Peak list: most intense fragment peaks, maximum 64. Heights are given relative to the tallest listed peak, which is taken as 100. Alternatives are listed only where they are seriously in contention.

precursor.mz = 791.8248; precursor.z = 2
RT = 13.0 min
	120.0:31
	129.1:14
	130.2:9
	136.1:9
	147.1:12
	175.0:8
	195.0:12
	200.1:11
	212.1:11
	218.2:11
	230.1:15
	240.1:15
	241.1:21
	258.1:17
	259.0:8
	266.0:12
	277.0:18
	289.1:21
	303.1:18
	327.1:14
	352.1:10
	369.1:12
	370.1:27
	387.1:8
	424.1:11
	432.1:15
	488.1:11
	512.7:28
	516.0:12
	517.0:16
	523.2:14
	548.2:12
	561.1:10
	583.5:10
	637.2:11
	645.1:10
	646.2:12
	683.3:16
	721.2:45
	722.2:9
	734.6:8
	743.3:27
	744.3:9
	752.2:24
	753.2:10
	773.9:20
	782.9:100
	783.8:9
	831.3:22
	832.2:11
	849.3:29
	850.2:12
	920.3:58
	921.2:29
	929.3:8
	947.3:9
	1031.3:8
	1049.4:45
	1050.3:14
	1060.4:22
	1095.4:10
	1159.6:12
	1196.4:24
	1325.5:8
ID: QEEFEAQC(+57.02)EEQR
How sure: secure
PTMs: carbamidomethylation on C8
Cleavages seen: 10 of 11
Source protein: LD41464p (Dmel\CG17002, Q7JQT8)
Position in protein: 41-52
Organism: Drosophila melanogaster
Neutral mass: 1581.635 Da
Order not shown by the fragments: Q1-E2
Annotation: y1 175.0; y2 303.1; y3 432.1; y4 561.1; y5 721.2; y6 849.3; y7 920.3; y8 1049.4; y9 1196.4; y10 1325.5; b2 258.1; b3 387.1; y6-H2O 831.3; y8-H2O 1031.3; b2-H2O 240.1; b2-NH3 241.1; b3-H2O 369.1; b3-NH3 370.1; b5-H2O 645.1; b5-NH3 646.2; a2 230.1; p-H2O++ 782.9; imm(F) 120.0; y5 13C 722.2; y6 13C 850.2; y7 13C 921.2; y8 13C 1050.3

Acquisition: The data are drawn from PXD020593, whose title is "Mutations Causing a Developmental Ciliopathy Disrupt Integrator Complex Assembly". The study covers Drosophila melanogaster and Homo sapiens. Sample conditions: strain: S2. The proteins were cleaved with trypsin. These spectra were measured on Orbitrap Fusion. Low-resolution MS/MS; allow 0.5 m/z on fragment masses.